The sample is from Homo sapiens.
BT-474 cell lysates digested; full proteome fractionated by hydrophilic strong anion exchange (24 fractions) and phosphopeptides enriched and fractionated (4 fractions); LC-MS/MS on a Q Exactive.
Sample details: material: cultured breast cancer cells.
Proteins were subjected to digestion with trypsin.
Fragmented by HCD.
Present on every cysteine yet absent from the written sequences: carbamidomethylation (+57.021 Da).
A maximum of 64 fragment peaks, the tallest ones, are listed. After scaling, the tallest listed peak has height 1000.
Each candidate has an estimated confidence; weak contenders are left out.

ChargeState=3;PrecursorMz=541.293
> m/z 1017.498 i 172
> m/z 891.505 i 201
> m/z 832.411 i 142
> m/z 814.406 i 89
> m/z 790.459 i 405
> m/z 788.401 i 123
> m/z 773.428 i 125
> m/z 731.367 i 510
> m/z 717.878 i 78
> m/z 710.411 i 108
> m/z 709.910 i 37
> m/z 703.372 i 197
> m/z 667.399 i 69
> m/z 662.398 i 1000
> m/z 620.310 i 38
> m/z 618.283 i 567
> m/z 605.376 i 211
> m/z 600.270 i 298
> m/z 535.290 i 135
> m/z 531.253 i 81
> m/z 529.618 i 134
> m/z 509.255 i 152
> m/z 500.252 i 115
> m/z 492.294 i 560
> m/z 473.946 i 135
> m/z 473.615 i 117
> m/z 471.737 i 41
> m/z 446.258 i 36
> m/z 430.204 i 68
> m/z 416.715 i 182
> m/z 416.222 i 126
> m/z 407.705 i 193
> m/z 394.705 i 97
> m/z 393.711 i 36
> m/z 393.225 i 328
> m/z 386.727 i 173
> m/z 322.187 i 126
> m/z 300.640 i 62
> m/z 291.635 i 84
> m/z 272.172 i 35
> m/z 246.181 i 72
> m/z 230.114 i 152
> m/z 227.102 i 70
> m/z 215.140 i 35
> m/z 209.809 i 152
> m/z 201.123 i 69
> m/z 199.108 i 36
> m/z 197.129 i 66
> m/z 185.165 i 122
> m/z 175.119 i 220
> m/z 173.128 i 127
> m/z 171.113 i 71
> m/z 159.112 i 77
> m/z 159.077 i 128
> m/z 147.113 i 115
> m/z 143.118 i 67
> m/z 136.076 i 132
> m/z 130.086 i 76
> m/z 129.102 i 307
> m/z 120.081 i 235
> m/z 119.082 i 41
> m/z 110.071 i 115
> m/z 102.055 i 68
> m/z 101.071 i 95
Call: RASDTSLTQGIVAFR (99%)
Mods: none
Molecular formula: C69H116N22O23
Monoisotopic mass: 1620.8584 Da
Share of listed intensity explained: 72%
Observed mass: 1620.857 Da
Residues the ladder does not order: R1-D4
Explained peaks: 101.071 [immonium Q] | 120.081 [immonium F] | 143.118 [int(GI-CO)] | 159.077 [int(AS)] | 171.113 [int(GI)] | 173.128 [int(SL-CO)] | 175.119 [y1] | 197.129 [int(LT-H2O)] | 201.123 [int(SL)] | 215.140 [int(LT)] | 230.114 [int(TQ)] | 300.640 [b6-H2O++] | 322.187 [y2] | 393.225 [y3] | 407.705 [b8-H2O++] | 416.715 [b8++] | 430.204 [b4] | 446.258 [y8++] | 471.737 [b9-H2O++] | 492.294 [y4] | 500.252 [b10-H2O++] | 509.255 [b10++] | 531.253 [b5] | 535.290 [parent-H2O+++] | 600.270 [b6-H2O] | 605.376 [y5] | 618.283 [b6] | 662.398 [y6] | 703.372 [a7] | 731.367 [b7] | 773.428 [y7-NH3] | 790.459 [y7] | 814.406 [b8-H2O] | 832.411 [b8] | 891.505 [y8] | 1017.498 [b10]